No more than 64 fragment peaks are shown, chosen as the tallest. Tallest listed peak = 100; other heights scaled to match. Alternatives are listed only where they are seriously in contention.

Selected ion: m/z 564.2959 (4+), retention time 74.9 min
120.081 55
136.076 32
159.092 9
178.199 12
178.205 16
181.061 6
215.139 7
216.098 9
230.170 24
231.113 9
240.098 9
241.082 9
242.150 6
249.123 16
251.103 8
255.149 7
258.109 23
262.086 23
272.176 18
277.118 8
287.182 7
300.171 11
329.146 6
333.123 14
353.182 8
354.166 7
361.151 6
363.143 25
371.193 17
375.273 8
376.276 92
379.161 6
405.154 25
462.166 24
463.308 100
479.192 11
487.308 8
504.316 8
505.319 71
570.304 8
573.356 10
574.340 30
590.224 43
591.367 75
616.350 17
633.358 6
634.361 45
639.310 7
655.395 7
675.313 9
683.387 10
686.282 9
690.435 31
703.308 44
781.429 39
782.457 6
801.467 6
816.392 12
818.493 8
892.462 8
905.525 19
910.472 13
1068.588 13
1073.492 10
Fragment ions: 376.276 is y1 +K[TMT6plex], 463.308 is y2 +S, 591.367 is y3 +Q, 690.435 is y4 +V, 818.493 is y5 +Q, 905.525 is y6 +S, 1068.588 is y7 +Y, 262.086 is b2 +NM[Oxidation], 333.123 is b3 +A, 462.166 is b4 +E, 590.224 is b5 +Q, 703.308 is b6 +I, 816.392 is b7 +I, 1073.492 is b9 +QE, 573.356 is y3-18, 574.340 is y3-17, 287.182 is y3-18^2, 801.467 is y5-17, 639.310 is b6-64, 686.282 is b6-17, 675.313 is a6, 216.098 is SQ internal, 240.098 is EQ-18 internal, 242.150 is QI internal, 251.103 is YS internal, 258.109 is EQ internal, 329.146 is AEQ internal, 353.182 is EQI-18 internal, 361.151 is YSQ-18 internal, 371.193 is EQI internal, 379.161 is YSQ internal, 136.076 is Y immonium, 230.170 is cleaved tag
Assignment: NM[Oxidation]AEQIIQEIYSQVQSK[TMT6plex] (0.99)
Elemental formula: C94[13C]4H161N24[15N]O33S | Calculated mass: 2253.1514 Da | Matched intensity: 59% | Backbone bonds with an ion: 14 of 16 | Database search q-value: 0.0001 | Source protein: Transketolase (Tkt, P40142) | Taxon: Mus musculus | Order not shown by the fragments: N1-M2, Q8-E9

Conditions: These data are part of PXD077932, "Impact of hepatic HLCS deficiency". Source species: Mus musculus. Conditions of this sample: run type: fraction series; material: liver; genotype: Hlcs floxed; time: 24 h fasted; tmt mix: eGFP-injected control and iCre-injected Hlcs liver knockout; fraction: 5. Proteins were digested with trypsin. Instrument: Orbitrap Fusion Lumos (fragmentation by HCD).